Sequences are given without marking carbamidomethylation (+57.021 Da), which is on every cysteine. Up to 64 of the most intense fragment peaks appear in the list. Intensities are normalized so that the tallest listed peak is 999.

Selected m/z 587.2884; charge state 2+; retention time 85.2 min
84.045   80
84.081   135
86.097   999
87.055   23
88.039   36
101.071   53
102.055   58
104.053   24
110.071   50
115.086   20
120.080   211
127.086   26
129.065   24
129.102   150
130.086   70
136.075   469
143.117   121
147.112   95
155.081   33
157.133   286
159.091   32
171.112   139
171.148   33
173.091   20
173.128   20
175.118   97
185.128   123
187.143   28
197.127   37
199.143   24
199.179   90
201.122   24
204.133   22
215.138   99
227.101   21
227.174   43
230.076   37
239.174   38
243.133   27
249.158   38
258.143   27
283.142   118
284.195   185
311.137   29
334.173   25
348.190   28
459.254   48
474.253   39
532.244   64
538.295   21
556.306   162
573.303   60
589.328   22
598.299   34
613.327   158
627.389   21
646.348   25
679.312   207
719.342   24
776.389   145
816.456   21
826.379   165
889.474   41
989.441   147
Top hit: AIYFFNNER, 0.99
Formula: C55H76N14O15; Theoretical neutral mass: 1172.5615 Da; Bond coverage: 5 of 8; Protein match: Vitellogenin domain-containing protein (apobb.1, A0A671W882); Species: Sparus aurata; Precursor neutral mass: 1172.562 Da; Order not fixed by the main ion series: A1-I2, N6-E8
Labelled peaks: 86.097: immonium L/I, 136.075: immonium Y, 157.133: a2, 120.080: immonium F, 679.312: y5, 826.379: y6, 989.441: y7, 185.128: b2, 283.142: internal YF-CO, 175.118: y1, 84.045: immonium E-H2O, 532.244: y4, 102.055: immonium E, 311.137: internal YF, 348.190: b3, 87.055: immonium N

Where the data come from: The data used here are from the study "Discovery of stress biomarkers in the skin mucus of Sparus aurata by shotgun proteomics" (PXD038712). The sample was obtained from Sparus aurata. Sample conditions: material: skin mucus; treatment: hypoxia. The peptides come from proteins digested with trypsin. Acquired on Q Exactive.